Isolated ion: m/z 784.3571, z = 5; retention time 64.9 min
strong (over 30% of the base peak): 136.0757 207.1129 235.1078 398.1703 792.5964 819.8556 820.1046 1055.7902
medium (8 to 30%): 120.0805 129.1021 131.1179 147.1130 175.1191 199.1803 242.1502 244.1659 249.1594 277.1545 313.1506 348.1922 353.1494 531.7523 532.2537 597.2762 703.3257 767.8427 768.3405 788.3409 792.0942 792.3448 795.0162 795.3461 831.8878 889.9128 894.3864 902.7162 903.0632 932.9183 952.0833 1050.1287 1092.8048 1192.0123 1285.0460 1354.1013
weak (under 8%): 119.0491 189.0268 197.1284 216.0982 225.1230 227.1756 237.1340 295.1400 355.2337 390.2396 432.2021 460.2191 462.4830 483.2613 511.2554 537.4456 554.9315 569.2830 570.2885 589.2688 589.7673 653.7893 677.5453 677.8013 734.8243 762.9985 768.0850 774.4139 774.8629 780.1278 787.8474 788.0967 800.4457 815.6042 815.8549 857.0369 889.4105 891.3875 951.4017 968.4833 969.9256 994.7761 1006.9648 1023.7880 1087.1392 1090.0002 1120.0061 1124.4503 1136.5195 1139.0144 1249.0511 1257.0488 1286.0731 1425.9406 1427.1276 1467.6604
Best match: YAYLLQPSQFHGEPC(cam)NFSDKEVEDC(cam)VTNRPC(cam)R at M+1 (probable, 90%)
Theoretical neutral mass: 3915.7403 Da
Intensity explained: 47%
Bond coverage: 18 of 31
Measured neutral mass: 3916.749 Da (M+1 peak)
Annotated peaks:
175.1191 y1+
432.2021 y3+
531.7523 y8++
589.2688 y9++
653.7893 y10++
703.3257 y11++
767.8427 y12++
831.8878 y13++
554.9315 y13+++
889.4105 y14++
932.9183 y15++
1192.0123 y19++
1285.0460 y21++
857.0369 y21+++
902.7162 y22+++
1427.1276 y23++
1055.7902 y26+++
235.1078 b2+
398.1703 b3+
511.2554 b4+
207.1129 a2+
483.2613 a4+
295.1400 QPS-H2O internal
313.1506 QPS internal
348.1922 AYL internal
355.2337 LLQ internal
390.2396 YLL internal
460.2191 PSQF internal
597.2762 PSQFH internal
120.0805 immonium F
136.0757 immonium Y
532.2537 y8++ isotope
589.7673 y9++ isotope
768.3405 y12++ isotope
889.9128 y14++ isotope

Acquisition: In terms of species, the sample is from Homo sapiens. Sample conditions: clinical group: histologically normal; time: adult; material: urinary bladder; extract: SDS-PAGE gel protein fractionation; method: gel fractionation, LTQ Orbitrap Elite; fraction: 12. Tandem mass spectra were obtained by HCD.